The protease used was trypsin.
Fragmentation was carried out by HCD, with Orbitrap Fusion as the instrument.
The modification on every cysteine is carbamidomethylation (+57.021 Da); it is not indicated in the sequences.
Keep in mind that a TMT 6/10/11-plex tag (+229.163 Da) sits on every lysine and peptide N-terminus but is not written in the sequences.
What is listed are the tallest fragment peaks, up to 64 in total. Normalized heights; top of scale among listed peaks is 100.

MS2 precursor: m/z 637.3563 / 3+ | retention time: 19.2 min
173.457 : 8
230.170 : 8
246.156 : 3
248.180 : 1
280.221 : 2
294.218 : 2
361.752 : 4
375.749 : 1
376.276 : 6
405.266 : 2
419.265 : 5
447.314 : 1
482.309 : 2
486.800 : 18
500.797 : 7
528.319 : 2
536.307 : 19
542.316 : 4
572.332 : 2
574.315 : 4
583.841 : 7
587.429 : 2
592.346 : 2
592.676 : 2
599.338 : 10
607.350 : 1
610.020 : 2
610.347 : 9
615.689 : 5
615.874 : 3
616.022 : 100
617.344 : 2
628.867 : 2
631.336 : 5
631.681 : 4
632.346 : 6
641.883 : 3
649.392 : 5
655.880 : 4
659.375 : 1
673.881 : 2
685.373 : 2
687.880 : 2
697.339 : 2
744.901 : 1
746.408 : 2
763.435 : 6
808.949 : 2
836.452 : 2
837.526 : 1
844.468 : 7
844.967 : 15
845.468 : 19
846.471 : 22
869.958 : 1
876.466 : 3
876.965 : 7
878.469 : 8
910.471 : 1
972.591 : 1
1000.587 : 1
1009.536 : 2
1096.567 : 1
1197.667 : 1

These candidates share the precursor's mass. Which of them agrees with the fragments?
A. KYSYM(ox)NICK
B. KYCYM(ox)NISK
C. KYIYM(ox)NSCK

Result: A, KYSYM(ox)NICK. b and y ions matched: 15 for A, 4 for B and 6 for C.

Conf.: firm, 99%
Fragment matches:
| m/z | ion |
|---|---|
| 376.276 | y1 +K |
| 536.307 | y2 +C |
| 649.392 | y3 +I |
| 763.435 | y4 +N |
| 910.471 | y5 +M(ox) |
| 587.429 | b1 +K |
| 294.218 | b1²⁺ |
| 375.749 | b2²⁺ +Y |
| 837.526 | b3 +S |
| 419.265 | b3²⁺ |
| 1000.587 | b4 +Y |
| 500.797 | b4²⁺ |
| 574.315 | b5²⁺ +M(ox) |
| 631.336 | b6²⁺ +N |
| 687.880 | b7²⁺ +I |
| 746.408 | y4-NH3 |
| 846.471 | y5-CH4SO |
| 1009.536 | y6-CH4SO |
| 1096.567 | y7-CH4SO |
| 1197.667 | b6-CH4SO |
| 972.591 | a4 |
| 616.022 | parent-CH4SO³⁺ |
| 631.681 | parent-NH3³⁺ |
| 230.170 | cleaved tag |